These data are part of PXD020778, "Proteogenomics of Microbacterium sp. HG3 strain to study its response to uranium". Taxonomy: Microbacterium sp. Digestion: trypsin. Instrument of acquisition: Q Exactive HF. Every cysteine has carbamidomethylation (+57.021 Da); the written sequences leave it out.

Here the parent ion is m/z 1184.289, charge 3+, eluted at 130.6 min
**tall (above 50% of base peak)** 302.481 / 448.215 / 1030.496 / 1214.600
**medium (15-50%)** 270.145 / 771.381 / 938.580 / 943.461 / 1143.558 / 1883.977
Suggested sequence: SSLKPLQAIACVTAGAVLEGEQLALSTASHVGTDR, 60%
Observed mass: 3549.845 Da
Fragment assignments:
- b3-H2O, 270.145
- y4, 448.215
- y7, 771.381
- b9, 938.580
- y9, 943.461
- y10, 1030.496
- y11, 1143.558
- y12, 1214.600
- y18, 1883.977